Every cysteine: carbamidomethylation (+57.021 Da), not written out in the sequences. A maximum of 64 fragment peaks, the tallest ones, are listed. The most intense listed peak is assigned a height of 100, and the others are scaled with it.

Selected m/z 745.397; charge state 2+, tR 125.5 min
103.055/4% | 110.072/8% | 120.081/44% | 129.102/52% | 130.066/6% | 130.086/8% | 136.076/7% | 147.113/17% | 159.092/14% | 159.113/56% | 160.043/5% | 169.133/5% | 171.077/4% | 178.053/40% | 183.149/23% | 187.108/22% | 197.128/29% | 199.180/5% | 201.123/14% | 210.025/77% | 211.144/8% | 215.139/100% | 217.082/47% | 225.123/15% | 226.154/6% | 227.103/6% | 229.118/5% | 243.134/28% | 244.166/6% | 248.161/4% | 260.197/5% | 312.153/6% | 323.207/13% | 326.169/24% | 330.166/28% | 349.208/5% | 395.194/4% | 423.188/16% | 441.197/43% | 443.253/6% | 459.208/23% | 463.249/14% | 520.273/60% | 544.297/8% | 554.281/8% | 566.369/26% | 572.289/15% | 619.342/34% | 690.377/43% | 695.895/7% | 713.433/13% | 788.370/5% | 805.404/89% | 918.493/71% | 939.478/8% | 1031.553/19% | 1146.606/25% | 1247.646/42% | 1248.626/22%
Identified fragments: y1 +K 147.113, y2 +T 248.161, y3 +T 349.208, y4 +N 463.249, y5 +G 520.273, y6 +V 619.342, y7 +A 690.377, y8 +D 805.404, y9 +L 918.493, y11 +DL 1146.606, y12 +T 1247.646, b2 +EI 243.134, b4 +TD 459.208, b5 +L 572.289, y1-H2O 129.102, y1-NH3 130.086, y8-NH3 788.370, b2-H2O 225.123, b3-H2O 326.169, b4-H2O 441.197, b5-H2O 554.281, a2 215.139, a5 544.297, int(DL-CO) 201.123, int(TD) 217.082, int(DL) 229.118, int(ITD-H2O) 312.153, int(ITD) 330.166, int(ITDL) 443.253
Match: EITDLLDAVGNTTK
Est. probability: 90%
Alternatives: none close
PTMs: none; Elemental formula: C63H108N16O25; Calculated mass: 1488.7672 Da; Matched intensity: 62%; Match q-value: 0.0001; Observed mass: 1488.779 Da

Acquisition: Sample organism: Arabidopsis thaliana. Conditions of this sample: strain: Col-0; material: flower buds. The digest was prepared with trypsin. MS instrument: Q Exactive.